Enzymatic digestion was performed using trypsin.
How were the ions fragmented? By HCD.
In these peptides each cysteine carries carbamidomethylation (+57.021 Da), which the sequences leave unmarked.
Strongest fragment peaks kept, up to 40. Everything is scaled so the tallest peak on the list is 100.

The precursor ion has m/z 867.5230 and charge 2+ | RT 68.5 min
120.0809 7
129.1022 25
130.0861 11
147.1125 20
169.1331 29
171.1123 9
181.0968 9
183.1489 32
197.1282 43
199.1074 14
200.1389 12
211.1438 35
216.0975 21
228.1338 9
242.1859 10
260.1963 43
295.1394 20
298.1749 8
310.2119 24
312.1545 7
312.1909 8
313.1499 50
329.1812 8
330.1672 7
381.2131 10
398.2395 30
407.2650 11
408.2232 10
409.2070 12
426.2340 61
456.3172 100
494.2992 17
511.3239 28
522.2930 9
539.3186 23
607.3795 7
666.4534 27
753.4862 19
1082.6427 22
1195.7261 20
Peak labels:
129.1022	y1-H2O
130.0861	y1-NH3
147.1125	y1
169.1331	internal-PV-CO
171.1123	internal-PT-CO
181.0968	internal-PT-H2O
183.1489	a2
197.1282	internal-PV
199.1074	internal-PT
200.1389	internal-NI-CO
211.1438	b2
216.0975	internal-TN
228.1338	internal-NI
242.1859	y2-H2O
260.1963	y2
295.1394	internal-PTN-H2O
298.1749	internal-ISP
310.2119	internal-LPV
312.1545	internal-LSQ(deam)-H2O
312.1909	b3
313.1499	internal-PTN
329.1812	internal-TNI
330.1672	internal-LSQ(deam)
398.2395	a4
407.2650	internal-PLPV
408.2232	b4-H2O
409.2070	b4-NH3
426.2340	b4
456.3172	y4
511.3239	a5
522.2930	b5-NH3
539.3186	b5
666.4534	y6
753.4862	y7
1082.6427	y10
1195.7261	y11
Peptide: LPTNILSQ(deam)ISPLPVLK
Confidence: 95%
Monoisotopic mass: 1733.0339 Da
Mass error: -1.4 ppm
Intensity explained: 95%
Cleavages seen: 10 of 15
Measured neutral mass: 1733.031 Da
Residues the ladder does not order: L1-P2, S7-I9, P11-L12, P13-V14